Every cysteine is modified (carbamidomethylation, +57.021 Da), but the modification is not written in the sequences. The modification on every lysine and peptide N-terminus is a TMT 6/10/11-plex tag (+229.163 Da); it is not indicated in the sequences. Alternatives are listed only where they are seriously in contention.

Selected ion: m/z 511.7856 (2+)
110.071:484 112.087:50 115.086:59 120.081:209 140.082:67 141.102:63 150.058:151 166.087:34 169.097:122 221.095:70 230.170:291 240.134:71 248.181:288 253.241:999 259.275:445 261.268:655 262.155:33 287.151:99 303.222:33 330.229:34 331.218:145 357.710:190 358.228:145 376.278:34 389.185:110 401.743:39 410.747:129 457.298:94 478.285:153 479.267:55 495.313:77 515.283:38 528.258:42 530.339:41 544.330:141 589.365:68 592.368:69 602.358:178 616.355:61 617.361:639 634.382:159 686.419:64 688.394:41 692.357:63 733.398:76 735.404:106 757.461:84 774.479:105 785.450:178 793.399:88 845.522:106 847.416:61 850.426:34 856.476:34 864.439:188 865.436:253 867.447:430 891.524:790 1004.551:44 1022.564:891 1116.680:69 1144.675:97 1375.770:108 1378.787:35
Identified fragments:
mz,ion
112.09,immonium R-NH3
120.08,immonium F
150.06,y(1)
221.10,y(2)
230.17,cleaved tag
240.13,int(PAA)
303.22,a(1)
331.22,b(1)
357.71,b(4)-NH3++
389.19,y(4)
401.74,b(5)++
478.29,b(2)
528.26,y(5)-NH3
617.36,b(3)-NH3
634.38,b(3)
692.36,y(6)
785.45,b(5)-NH3
1022.56,parent
Proposed peptides: {"TFRPAAM": 0.95}
Modifications: only the fixed ones
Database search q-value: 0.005
Precursor neutral mass: 1021.557 Da
Specificity: one end was not made by the enzyme
Residues the ladder does not order: P4-A5

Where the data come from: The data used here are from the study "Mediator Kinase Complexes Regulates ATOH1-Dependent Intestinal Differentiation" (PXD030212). The sample analysed here came from Mus musculus. Sample conditions: material: small intestinal organoids. The digesting enzyme was trypsin. Mass spectrometer: Orbitrap Exploris 480.